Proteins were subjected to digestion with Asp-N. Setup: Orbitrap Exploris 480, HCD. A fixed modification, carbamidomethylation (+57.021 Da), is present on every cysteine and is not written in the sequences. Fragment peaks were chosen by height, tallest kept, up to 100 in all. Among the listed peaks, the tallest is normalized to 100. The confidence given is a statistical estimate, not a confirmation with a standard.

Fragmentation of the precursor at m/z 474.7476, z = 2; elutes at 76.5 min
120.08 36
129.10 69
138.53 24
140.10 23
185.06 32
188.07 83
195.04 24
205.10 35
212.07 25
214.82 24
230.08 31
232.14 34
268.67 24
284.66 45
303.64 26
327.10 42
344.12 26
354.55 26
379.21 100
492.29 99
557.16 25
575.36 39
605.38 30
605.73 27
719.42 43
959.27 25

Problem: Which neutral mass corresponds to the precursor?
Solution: (m/z − 1.00728) × 2 = 947.481 Da.

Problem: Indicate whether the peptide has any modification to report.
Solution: No, none.

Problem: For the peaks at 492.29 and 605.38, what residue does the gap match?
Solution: The gap comes to 113.09. The residue that fits is leucine or isoleucine (L/I), residue mass 113.08.

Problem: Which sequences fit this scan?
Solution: DNNLLGRF
Conf.: 0.99

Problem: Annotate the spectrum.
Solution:
Imm-F 120.08
b2-H2O 212.07
b2 230.08
b3-NH3 327.10
b3 344.12
y3 379.21
y4 492.29
y5 605.38
y6 719.42

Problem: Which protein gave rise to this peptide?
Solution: Heat shock protein 70 A1-like (LOC113502431, A0A7E5WI04), residues 450 to 457 (other genes whose proteins hold it: 1).

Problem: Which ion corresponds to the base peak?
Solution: The signal at m/z 379.21 is annotated y3: the last 3 residues (GRF), charge 1+.

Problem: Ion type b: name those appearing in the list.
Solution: b2 and b3.

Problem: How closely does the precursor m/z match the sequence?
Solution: Taking 474.7485 as the calculated m/z, the error equals -1.9 ppm.